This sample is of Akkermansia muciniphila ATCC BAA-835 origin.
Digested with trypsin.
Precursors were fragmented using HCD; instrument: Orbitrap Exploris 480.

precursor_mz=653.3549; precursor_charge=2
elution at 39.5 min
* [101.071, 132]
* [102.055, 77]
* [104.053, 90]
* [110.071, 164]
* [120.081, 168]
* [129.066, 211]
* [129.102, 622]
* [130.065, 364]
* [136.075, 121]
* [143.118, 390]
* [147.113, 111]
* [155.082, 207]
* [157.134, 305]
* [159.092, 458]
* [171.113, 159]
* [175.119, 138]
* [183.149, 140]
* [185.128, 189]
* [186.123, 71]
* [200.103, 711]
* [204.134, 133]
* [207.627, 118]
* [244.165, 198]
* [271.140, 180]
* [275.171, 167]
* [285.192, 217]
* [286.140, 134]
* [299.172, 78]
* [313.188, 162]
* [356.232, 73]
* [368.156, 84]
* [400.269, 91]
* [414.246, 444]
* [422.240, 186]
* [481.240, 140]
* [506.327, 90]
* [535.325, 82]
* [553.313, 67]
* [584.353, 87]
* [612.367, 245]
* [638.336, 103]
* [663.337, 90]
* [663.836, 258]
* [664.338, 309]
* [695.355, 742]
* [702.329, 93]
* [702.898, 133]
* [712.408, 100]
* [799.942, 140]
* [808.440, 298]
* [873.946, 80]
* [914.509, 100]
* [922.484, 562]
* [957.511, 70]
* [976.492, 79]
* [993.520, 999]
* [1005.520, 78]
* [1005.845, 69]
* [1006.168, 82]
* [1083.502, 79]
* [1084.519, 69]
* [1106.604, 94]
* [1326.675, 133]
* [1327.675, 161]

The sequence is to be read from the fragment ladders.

At charge 2+, a precursor m/z of 653.3549 gives a neutral mass of 1304.695 Da.

The y-ion series, read from the C-terminus, with a start of 19.018 (water plus a proton):
y1 147.113: +128.095 = K
y2 204.134: +57.021 = G
y3 275.171: +71.037 = A
y4 422.240: +147.069 = F
y5 535.325: +113.085 = L/I
y6 638.336: +103.011 = C
y7 695.355: +57.019 = G
y8 808.440: +113.085 = L/I
y9 922.484: +114.044 = N
y10 993.520: +71.036 = A
y11 1106.604: +113.084 = L/I
Remaining mass between the last y ion and MH+: 199.10 = a mass that would fit A + Q

b series, read from the N-terminus, starting from a proton (1.007):
b(n) 129.066: +128.059 = a mass that would fit Q, or A + G
b(n) 200.103: +71.037 = A
b(n) 313.188: +113.085 = L/I

The steps fix [128.059 Da]ALANLGCLFAGK, where a mass stands for residues that they leave open. Mass does not tell L from I, so L stands for either.

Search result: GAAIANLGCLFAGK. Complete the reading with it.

GA weighs 128.059, for the gap of 128.059.
Peptide mass: 1304.691 Da (calculated).

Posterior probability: 0.99
Interpreted peaks:
101.071 → a2
120.081 → F immonium
129.066 → b2
129.102 → y1-H2O
147.113 → y1
186.123 → y2-H2O
200.103 → b3
204.134 → y2
275.171 → y3
285.192 → a4
299.172 → IAN internal
313.188 → b4
422.240 → y4
481.240 → b6-NH3
535.325 → y5
638.336 → y6
695.355 → y7
808.440 → y8
922.484 → y9
976.492 → y10-NH3
993.520 → y10
1106.604 → y11